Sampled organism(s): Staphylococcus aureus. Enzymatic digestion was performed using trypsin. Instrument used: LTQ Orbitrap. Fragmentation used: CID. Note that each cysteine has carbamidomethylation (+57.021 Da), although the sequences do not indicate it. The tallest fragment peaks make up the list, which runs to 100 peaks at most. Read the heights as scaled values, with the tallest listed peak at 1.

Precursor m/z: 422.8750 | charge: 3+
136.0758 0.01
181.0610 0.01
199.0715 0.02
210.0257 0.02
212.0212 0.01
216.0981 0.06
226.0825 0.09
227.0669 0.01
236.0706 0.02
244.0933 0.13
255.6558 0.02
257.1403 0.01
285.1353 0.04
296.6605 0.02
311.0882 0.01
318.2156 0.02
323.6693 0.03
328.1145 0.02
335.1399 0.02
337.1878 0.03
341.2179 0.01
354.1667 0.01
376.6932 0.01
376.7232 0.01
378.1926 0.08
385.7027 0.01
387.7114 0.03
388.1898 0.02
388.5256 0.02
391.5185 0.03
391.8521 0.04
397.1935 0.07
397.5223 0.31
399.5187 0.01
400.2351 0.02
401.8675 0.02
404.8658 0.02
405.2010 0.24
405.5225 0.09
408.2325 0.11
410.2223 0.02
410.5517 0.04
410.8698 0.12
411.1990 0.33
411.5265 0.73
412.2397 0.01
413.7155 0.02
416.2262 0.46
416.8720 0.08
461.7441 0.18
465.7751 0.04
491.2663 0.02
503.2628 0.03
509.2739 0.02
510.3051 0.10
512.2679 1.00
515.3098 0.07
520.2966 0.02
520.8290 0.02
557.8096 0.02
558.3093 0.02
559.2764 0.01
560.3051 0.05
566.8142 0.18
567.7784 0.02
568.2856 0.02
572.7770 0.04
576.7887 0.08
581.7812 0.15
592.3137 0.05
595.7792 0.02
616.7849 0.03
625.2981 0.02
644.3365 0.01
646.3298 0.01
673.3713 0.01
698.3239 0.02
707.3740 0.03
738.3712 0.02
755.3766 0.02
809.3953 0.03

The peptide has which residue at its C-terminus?
Lysine, K.

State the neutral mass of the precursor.
(m/z − 1.00728) × 3 = 1265.603 Da.

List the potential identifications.
NETIYHQAYK
Confidence: near certain, 99%

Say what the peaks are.
509.2739 is y4; 646.3298 is y5 +H; 323.6693 is y5^2; 809.3953 is y6 +Y; 405.2010 is y6^2; 461.7441 is y7^2 +I; 512.2679 is y8^2 +T; 576.7887 is y9^2 +E; 244.0933 is b2 +NE; 503.2628 is y8-H2O^2; 567.7784 is y9-H2O^2; 226.0825 is b2-H2O; 227.0669 is b2-NH3; 328.1145 is b3-NH3; 216.0981 is a2; 416.8720 is parent-H2O^3; 136.0758 is imm. Y; 568.2856 is y9-H2O^2 iso1